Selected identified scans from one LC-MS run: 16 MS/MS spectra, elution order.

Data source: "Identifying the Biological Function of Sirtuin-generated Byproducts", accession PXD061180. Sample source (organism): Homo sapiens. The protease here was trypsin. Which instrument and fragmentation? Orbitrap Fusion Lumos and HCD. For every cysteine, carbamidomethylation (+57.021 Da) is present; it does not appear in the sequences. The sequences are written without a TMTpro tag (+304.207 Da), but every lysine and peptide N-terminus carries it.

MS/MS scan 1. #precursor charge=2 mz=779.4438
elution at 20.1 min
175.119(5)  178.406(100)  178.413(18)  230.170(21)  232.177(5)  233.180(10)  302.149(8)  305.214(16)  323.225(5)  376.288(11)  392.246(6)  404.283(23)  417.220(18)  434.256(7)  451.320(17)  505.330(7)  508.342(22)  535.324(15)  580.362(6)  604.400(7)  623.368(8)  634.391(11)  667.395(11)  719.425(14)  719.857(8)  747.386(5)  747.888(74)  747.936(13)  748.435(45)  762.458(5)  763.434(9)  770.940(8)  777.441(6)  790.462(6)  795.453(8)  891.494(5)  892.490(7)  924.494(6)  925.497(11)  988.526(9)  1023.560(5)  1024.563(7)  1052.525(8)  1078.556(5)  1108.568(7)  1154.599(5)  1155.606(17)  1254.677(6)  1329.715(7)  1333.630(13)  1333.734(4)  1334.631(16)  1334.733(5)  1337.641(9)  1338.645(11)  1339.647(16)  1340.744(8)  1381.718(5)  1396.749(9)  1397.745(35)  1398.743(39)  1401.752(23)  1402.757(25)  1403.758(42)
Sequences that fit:
1) VMVEQSEK 0.99
Backbone bonds with an ion: 7 of 7
Explained peaks:
ion	m/z
y1	451.320
y2	580.362
y3	667.395
y4	795.453
y5	924.494
y6	1023.560
y7	1154.599
b1	404.283
b2	535.324
b3	634.391
b4	763.434
b5	891.494
y4-H2O	777.441
a1	376.288
cleaved tag	305.214

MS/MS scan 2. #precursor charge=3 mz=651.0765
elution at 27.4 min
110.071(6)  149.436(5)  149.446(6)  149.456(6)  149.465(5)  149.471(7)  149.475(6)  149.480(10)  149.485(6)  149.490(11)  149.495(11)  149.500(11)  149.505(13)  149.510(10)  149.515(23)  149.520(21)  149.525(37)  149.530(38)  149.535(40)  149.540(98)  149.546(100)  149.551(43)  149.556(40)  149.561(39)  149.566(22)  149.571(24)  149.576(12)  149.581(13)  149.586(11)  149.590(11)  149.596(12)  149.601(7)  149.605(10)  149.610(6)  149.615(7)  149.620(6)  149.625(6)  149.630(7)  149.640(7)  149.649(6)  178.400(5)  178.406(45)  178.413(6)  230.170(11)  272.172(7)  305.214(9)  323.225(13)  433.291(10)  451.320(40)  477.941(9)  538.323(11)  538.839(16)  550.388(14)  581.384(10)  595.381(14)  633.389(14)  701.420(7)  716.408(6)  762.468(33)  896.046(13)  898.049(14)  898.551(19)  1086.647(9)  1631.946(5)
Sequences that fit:
1) KQPNLPDVK 0.90
Backbone bonds with an ion: 5 of 8
Explained peaks:
ion	m/z
y1	451.320
y2	550.388
y4	762.468
y7	1086.647
b2++	433.291
b4++	538.839
b5++	595.381
b7++	701.420
cleaved tag	305.214

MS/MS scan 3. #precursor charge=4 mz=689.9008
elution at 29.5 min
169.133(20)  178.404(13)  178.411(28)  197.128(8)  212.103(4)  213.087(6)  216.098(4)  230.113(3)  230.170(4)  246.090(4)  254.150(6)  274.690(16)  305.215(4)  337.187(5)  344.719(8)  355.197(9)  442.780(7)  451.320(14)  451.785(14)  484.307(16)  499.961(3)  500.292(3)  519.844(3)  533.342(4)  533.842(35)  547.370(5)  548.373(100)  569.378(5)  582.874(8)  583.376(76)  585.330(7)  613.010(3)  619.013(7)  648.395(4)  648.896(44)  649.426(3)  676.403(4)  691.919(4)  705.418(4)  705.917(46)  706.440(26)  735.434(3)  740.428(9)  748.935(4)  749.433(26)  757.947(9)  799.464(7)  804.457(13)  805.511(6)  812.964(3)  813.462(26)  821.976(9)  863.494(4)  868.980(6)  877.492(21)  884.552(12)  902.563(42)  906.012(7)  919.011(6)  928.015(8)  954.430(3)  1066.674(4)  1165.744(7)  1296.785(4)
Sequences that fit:
1) KTEVVMNSQQTPVGTPK 0.99
Backbone bonds with an ion: 14 of 16
Explained peaks:
ion	m/z
y1	451.320
y2	548.373
y2++	274.690
y3	649.426
y4	706.440
y5	805.511
y6	902.563
y6++	451.785
b3++	484.307
b4	1066.674
b4++	533.842
b5	1165.744
b5++	583.376
b6	1296.785
b6++	648.896
b7++	705.917
b8++	749.433
b9++	813.462
b10++	877.492
b11++	928.015
y4-H2O++	344.719
y6-H2O	884.552
y6-H2O++	442.780
b8-H2O++	740.428
b9-H2O++	804.457
b10-NH3++	868.980
b11-H2O++	919.011
int(PV-CO)	169.133
int(PV)	197.128
int(QT-H2O)	212.103
int(SQ)	216.098
int(QT)	230.113
int(MN)	246.090
int(PVG)	254.150
int(TPVG)	355.197
cleaved tag	305.215

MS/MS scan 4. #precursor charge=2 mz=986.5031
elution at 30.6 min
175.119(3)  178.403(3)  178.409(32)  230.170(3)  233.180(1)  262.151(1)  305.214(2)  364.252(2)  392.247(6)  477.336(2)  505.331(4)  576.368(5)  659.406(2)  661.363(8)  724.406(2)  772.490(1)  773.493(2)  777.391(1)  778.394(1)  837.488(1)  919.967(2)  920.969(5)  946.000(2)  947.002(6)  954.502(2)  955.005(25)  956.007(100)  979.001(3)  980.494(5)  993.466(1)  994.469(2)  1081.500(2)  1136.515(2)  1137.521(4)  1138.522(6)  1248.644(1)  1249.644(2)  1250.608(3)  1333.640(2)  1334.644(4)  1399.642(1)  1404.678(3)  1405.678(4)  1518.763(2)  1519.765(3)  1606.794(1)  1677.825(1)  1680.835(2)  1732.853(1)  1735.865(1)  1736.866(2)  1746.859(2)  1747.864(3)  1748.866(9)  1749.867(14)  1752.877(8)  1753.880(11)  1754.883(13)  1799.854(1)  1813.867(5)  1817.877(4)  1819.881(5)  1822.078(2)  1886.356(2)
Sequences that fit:
1) SLAM[Oxidation]LGSSEDNTALSR 0.90
Backbone bonds with an ion: 7 of 15
Explained peaks:
ion	m/z
y1	175.119
y2	262.151
y6	661.363
y11	1136.515
b1	392.247
b2	505.331
b3	576.368
b4-CH4SO	659.406
b5-CH4SO	772.490
a1	364.252
a2	477.336
p-CH4SO++	954.502
cleaved tag	305.214

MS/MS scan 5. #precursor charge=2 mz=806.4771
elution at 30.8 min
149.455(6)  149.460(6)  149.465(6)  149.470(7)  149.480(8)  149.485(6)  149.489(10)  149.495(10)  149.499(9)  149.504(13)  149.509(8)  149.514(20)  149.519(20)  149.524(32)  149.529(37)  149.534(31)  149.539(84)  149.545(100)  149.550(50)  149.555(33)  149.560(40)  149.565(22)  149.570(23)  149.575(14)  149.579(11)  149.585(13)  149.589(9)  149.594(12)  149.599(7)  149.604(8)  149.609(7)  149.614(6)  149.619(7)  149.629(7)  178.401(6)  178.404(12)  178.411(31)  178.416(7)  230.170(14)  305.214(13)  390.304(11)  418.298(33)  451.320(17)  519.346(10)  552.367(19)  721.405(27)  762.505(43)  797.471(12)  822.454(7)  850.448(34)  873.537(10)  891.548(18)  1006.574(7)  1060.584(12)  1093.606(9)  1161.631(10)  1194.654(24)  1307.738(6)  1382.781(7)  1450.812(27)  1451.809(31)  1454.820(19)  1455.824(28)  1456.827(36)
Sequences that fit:
1) ITSDEPLTK 0.99
Backbone bonds with an ion: 7 of 8
Explained peaks:
ion	m/z
y1	451.320
y2	552.367
y4	762.505
y5	891.548
y6	1006.574
y7	1093.606
y8	1194.654
b1	418.298
b2	519.346
b4	721.405
b5	850.448
b7	1060.584
b8	1161.631
y5-H2O	873.537
a1	390.304
a5	822.454
p-H2O++	797.471
cleaved tag	305.214

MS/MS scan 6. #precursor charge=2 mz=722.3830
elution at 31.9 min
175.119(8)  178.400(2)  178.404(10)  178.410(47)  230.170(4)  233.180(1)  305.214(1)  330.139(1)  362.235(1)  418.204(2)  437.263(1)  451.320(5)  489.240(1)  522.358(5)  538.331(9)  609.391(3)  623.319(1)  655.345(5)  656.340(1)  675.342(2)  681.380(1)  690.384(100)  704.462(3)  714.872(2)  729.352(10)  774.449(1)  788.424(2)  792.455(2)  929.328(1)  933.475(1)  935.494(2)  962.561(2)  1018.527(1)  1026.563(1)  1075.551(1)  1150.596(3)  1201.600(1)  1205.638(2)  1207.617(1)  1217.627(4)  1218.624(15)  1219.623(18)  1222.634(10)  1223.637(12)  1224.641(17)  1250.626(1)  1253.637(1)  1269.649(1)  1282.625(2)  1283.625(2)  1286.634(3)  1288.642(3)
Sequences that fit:
1) GM[Oxidation]FLSVAAGDR 0.90
Backbone bonds with an ion: 7 of 10
Explained peaks:
ion	m/z
y1	175.119
y4	418.204
y5	489.240
y7	675.342
y8	788.424
y9	935.494
b1	362.235
b3	656.340
b7	1026.563
b10	1269.649
y3-NH3	330.139
y10-CH4SO	1018.527
b5-CH4SO	792.455
b7-CH4SO	962.561
p-CH4SO++	690.384
cleaved tag	305.214

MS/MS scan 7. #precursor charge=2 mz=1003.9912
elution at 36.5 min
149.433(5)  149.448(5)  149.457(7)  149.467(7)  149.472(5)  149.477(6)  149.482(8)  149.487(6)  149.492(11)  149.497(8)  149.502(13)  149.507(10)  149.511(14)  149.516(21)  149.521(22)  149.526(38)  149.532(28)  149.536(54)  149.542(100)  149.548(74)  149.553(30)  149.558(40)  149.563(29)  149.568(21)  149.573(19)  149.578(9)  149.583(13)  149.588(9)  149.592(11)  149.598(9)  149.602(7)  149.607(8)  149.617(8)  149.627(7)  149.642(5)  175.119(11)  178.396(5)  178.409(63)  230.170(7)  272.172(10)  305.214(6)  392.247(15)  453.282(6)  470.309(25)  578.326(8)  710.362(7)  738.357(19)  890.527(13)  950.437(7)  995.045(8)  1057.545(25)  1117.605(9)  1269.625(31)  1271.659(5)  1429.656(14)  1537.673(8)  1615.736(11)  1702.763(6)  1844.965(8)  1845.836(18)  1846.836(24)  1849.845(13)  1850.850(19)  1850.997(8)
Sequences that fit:
1) SWCPDCVQAEPVVR 0.90
Backbone bonds with an ion: 6 of 13
Explained peaks:
ion	m/z
y1	175.119
y4	470.309
y9	1057.545
y11	1269.625
y12	1429.656
y13	1615.736
b1	392.247
b2	578.326
b3	738.357
b5	950.437
b10	1537.673
y4-NH3	453.282
a3	710.362
cleaved tag	305.214

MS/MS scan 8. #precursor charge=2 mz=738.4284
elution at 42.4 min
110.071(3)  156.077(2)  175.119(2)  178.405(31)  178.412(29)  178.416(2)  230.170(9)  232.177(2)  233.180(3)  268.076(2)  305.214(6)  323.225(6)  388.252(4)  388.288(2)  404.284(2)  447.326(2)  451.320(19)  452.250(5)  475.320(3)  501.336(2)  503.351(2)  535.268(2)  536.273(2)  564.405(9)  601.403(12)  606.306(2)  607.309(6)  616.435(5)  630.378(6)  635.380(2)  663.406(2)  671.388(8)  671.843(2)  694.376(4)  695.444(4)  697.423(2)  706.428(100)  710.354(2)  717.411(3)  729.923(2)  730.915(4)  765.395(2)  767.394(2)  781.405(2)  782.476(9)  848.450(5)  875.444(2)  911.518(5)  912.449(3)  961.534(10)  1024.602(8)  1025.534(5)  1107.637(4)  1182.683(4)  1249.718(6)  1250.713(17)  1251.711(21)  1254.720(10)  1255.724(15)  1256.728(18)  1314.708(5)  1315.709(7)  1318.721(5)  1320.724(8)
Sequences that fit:
1) M[Oxidation]LEAM[Oxidation]IK 0.90
Backbone bonds with an ion: 5 of 6
Explained peaks:
ion	m/z
y1	451.320
y2	564.405
y4	782.476
y5	911.518
y6	1024.602
b1	452.250
b3	694.376
b5	912.449
b6	1025.534
b2-CH4SO	501.336
b3-CH4SO	630.378
b5-CH4SO	848.450
b6-CH4SO	961.534
p-CH4SO++	706.428
cleaved tag	305.214

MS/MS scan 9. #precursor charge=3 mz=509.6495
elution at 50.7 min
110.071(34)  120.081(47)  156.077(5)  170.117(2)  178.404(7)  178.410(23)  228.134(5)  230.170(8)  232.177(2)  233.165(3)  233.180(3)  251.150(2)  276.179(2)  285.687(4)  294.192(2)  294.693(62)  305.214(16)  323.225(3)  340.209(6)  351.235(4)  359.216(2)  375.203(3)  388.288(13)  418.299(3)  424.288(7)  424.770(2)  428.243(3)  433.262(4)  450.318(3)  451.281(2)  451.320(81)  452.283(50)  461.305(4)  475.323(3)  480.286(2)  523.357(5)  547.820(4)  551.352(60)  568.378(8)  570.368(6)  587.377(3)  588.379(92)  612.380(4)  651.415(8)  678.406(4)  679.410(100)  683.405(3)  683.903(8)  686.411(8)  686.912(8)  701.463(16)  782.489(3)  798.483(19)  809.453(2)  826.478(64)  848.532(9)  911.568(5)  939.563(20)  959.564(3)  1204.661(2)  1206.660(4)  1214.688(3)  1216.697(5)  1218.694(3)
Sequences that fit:
1) FVQFIHK 0.99
Backbone bonds with an ion: 6 of 6
Explained peaks:
ion	m/z
y1	451.320
y2	588.379
y2++	294.693
y3	701.463
y3++	351.235
y4	848.532
y4++	424.770
b1	452.283
b2	551.352
b3	679.410
b4	826.478
b5	939.563
y2-H2O	570.368
y5-NH3	959.564
y5-NH3++	480.286
b4-NH3	809.453
a1	424.288
a2	523.357
a3	651.415
a4	798.483
a5	911.568
int(VQ)	228.134
int(IH)	251.150
int(VQF)	375.203
imm. H	110.071
imm. F	120.081
cleaved tag	305.214

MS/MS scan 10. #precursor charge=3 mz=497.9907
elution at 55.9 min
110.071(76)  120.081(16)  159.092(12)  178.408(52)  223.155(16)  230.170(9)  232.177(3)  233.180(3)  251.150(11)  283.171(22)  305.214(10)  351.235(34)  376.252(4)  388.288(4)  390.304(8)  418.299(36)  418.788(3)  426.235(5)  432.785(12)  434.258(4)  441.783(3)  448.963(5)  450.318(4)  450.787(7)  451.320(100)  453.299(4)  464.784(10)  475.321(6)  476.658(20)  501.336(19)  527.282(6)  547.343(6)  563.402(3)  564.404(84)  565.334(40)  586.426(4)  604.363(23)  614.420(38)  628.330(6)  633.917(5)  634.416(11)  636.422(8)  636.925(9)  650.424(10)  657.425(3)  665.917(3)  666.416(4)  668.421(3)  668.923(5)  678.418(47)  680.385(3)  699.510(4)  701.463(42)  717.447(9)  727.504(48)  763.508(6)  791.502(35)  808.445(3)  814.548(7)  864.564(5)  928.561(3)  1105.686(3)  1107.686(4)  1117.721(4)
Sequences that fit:
1) LM[Oxidation]LLHIK 0.99
Backbone bonds with an ion: 6 of 6
Explained peaks:
ion	m/z
y1	451.320
y2	564.404
y3	701.463
y3++	351.235
y4	814.548
b1	418.299
b2	565.334
b3	678.418
b4	791.502
b5	928.561
b5++	464.784
b2-CH4SO	501.336
b3-CH4SO	614.420
b4-CH4SO	727.504
b5-CH4SO	864.564
a1	390.304
a3	650.424
a4	763.508
p-CH4SO+++	476.658
int(LH-CO)	223.155
int(LH)	251.150
imm. H	110.071
cleaved tag	305.214

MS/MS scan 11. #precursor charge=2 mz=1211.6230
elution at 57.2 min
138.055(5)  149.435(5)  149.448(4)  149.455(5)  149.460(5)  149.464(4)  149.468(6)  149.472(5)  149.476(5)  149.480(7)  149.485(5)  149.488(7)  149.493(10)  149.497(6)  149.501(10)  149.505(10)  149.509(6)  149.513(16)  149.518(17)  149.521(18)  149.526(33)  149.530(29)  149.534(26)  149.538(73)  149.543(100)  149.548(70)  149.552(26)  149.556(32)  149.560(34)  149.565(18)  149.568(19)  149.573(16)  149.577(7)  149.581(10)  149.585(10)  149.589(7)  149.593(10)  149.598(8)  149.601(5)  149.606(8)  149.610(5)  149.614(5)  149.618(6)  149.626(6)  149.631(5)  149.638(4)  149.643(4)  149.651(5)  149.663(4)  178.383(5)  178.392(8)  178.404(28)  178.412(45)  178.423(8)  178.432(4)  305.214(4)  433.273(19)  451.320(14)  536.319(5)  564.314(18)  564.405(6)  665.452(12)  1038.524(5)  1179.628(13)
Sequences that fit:
1) QMPFTEM[Oxidation]SEENITIK 0.90
Backbone bonds with an ion: 6 of 14
Explained peaks:
ion	m/z
y1	451.320
y2	564.405
y3	665.452
b1	433.273
b2	564.314
b6	1038.524
a2	536.319
p-CH4SO++	1179.628
cleaved tag	305.214

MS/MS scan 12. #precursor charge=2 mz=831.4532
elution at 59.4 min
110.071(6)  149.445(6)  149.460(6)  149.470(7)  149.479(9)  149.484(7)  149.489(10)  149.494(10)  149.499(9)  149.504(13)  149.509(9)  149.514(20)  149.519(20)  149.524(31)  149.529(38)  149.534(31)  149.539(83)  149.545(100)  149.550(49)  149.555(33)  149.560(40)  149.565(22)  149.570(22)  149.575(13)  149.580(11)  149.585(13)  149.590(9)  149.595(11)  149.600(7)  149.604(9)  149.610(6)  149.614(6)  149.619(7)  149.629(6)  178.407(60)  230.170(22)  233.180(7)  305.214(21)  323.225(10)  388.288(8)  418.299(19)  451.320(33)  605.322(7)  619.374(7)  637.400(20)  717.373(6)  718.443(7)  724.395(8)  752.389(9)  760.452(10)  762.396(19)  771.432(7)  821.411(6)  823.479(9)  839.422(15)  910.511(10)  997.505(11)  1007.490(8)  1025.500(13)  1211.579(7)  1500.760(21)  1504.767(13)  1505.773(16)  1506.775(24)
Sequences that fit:
1) GENFSWWK 0.90
Backbone bonds with an ion: 5 of 7
Explained peaks:
ion	m/z
y1	451.320
y2	637.400
y3	823.479
y4	910.511
b3	605.322
b4	752.389
b5	839.422
b6	1025.500
b7	1211.579
b5-H2O	821.411
b6-H2O	1007.490
a4	724.395
a6	997.505
cleaved tag	305.214

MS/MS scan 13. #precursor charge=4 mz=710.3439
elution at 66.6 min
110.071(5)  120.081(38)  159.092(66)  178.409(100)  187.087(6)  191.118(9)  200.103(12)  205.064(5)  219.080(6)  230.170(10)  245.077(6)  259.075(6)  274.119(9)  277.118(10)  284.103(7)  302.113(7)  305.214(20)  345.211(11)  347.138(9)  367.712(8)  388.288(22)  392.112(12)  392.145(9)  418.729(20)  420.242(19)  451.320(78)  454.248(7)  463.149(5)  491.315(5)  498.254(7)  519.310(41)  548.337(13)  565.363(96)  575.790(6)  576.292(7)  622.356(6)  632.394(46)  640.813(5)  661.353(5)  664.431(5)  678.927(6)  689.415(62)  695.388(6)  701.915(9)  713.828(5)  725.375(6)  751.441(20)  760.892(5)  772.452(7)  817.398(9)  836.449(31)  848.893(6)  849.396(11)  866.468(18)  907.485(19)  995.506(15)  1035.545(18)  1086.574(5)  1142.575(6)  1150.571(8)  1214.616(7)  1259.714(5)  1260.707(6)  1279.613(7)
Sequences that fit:
1) DVLGM[Oxidation]AQDEM[Oxidation]AQAFEDWNK 0.99
Backbone bonds with an ion: 15 of 18
Explained peaks:
ion	m/z
y1	451.320
y2	565.363
y3	751.441
y4	866.468
y5	995.506
y5++	498.254
y6	1142.575
b1	420.242
b2	519.310
b3	632.394
b4	689.415
b5	836.449
b6	907.485
b7	1035.545
b8	1150.571
b9	1279.613
y2-NH3	548.337
y3-NH3++	367.712
b5-CH4SO	772.452
b8-CH4SO	1086.574
a2	491.315
int(AQ)	200.103
int(GM[Oxidation])	205.064
int(M[Oxidation]A)	219.080
int(DE)	245.077
int(DW-CO)	274.119
int(FE)	277.118
int(DW)	302.113
int(M[Oxidation]AQ)	347.138
int(DEM[Oxidation])	392.112
int(FED)	392.145
int(DEM[Oxidation]A)	463.149
imm. F	120.081
imm. W	159.092
cleaved tag	305.214

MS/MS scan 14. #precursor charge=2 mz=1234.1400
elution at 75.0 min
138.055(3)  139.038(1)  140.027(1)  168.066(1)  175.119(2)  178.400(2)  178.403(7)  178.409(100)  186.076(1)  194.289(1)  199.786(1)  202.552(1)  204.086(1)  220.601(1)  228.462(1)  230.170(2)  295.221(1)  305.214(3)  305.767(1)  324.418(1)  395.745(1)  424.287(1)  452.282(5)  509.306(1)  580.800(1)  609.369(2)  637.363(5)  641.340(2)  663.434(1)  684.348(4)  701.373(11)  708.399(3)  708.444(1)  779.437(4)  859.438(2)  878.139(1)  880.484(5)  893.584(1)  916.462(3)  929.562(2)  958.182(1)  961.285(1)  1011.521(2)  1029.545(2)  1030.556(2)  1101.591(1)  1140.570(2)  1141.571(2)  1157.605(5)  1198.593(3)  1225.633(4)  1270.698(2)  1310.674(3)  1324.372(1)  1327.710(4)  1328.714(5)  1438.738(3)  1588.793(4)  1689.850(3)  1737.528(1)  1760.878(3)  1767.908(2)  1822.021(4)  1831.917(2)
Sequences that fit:
1) FGQAATMEGIGAIGGTPPAFNR 0.99
Backbone bonds with an ion: 15 of 21
Explained peaks:
ion	m/z
y1	175.119
y6	701.373
y8	859.438
y9	916.462
y10	1029.545
y12	1157.605
y13	1270.698
y14	1327.710
b1	452.282
b2	509.306
b3	637.363
b4	708.399
b5	779.437
b6	880.484
b7	1011.521
b8	1140.570
b10	1310.674
b12	1438.738
y6-NH3	684.348
a1	424.287
a3	609.369
p-NH3++	1225.633
cleaved tag	305.214
y10 M+1	1030.556
b8 M+1	1141.571
y14 M+1	1328.714

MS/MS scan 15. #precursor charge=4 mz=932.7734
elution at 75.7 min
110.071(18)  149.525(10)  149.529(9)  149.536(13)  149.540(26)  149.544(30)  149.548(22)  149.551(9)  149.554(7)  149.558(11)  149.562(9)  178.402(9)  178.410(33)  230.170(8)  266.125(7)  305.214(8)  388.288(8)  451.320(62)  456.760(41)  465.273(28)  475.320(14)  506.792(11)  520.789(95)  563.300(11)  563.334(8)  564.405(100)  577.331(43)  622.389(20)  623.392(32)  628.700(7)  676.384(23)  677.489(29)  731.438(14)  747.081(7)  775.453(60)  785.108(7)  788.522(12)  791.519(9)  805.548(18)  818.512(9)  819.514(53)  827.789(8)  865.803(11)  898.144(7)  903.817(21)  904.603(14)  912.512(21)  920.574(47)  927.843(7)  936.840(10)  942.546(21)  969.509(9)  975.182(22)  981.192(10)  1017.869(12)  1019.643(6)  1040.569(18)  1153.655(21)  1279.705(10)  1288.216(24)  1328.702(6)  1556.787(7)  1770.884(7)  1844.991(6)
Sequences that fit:
1) EEIVHQLPSNKPEELENNVDQILK 0.99
Backbone bonds with an ion: 16 of 23
Explained peaks:
ion	m/z
y1	451.320
y2	564.405
y3	677.489
y4	805.548
y5	920.574
y6	1019.643
y13	1844.991
y17++	1288.216
b2	563.300
b3	676.384
b4	775.453
b5	912.512
b5++	456.760
b6	1040.569
b6++	520.789
b7	1153.655
b7++	577.331
b11++	942.546
b11+++	628.700
b14+++	747.081
b16+++	827.789
b17+++	865.803
b18+++	903.817
b19+++	936.840
b20+++	975.182
b21+++	1017.869
y4-NH3	788.522
y17-NH3++	1279.705
int(HQ)	266.125
int(PSNK)	731.438
imm. H	110.071
cleaved tag	305.214

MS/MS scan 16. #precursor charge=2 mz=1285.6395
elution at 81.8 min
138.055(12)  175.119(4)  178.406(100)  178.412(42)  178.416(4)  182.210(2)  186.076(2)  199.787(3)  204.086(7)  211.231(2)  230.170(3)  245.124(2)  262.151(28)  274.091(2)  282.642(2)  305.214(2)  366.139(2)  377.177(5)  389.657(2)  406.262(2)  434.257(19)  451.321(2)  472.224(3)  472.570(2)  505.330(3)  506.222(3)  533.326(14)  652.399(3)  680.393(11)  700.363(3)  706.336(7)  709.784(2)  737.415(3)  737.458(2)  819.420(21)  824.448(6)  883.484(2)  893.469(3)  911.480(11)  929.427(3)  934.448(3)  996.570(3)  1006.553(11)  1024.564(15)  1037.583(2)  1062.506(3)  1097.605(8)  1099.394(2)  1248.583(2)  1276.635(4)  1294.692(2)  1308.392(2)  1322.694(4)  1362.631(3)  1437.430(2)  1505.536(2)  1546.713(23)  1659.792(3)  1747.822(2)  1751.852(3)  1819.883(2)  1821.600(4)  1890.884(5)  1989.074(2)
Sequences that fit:
1) EVFGSSLPSNWQDISLEDSR 0.99
Backbone bonds with an ion: 17 of 19
Explained peaks:
ion	m/z
y1	175.119
y2	262.151
y3	377.177
y4	506.222
y6	706.336
y7	819.420
y8	934.448
y9	1062.506
y10	1248.583
y11	1362.631
y13	1546.713
y14	1659.792
y17	1890.884
b1	434.257
b2	533.326
b3	680.393
b4	737.415
b5	824.448
b6	911.480
b7	1024.564
b10	1322.694
b13	1751.852
y2-NH3	245.124
b6-H2O	893.469
b7-H2O	1006.553
a1	406.262
a2	505.330
a3	652.399
a6	883.484
a7	996.570
a10	1294.692
p-H2O++	1276.635
cleaved tag	305.214